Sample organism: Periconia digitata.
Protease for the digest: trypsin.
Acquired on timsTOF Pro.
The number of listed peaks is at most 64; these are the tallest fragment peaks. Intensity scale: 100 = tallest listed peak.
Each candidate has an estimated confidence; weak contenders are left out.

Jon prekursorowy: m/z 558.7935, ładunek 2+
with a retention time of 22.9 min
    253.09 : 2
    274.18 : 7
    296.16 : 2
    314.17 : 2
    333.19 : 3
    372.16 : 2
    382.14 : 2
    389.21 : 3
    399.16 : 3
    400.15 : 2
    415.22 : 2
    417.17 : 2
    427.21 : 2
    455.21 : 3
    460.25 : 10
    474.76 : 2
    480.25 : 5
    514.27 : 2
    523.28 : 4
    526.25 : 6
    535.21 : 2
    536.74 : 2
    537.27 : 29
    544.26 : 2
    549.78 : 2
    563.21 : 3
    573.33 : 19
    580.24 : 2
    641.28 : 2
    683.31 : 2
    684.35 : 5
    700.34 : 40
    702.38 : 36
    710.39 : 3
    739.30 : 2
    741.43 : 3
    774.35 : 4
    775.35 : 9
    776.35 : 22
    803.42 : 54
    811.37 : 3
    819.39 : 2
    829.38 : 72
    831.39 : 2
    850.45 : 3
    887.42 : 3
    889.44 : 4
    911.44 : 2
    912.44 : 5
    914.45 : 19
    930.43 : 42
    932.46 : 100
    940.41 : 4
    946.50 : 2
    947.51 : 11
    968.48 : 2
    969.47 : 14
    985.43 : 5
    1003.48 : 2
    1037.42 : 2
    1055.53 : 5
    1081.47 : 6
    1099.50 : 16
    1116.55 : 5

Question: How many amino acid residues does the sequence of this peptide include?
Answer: Number of residues: 10.

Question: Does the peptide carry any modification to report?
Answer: No, none to report.

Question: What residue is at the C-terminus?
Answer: R, that is, arginine.

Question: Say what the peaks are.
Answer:
y2: 274.18
y3: 389.21
y4: 460.25
y5: 573.33
y6: 702.38
y7: 803.42
y8: 932.46
b3: 314.17
b4: 415.22
b5: 544.26
y8-H2O: 914.45
y9-H2O²⁺: 514.27
b3-H2O: 296.16
b5-H2O: 526.25

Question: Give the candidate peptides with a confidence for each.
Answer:
#1 AIETELADVR 99%
Likely interfering peptide: WTEYGFASR (2+), giving y3 333.19, b3 417.17, y4 480.25, y5 537.27, y6 700.34, y7 829.38, y8 930.43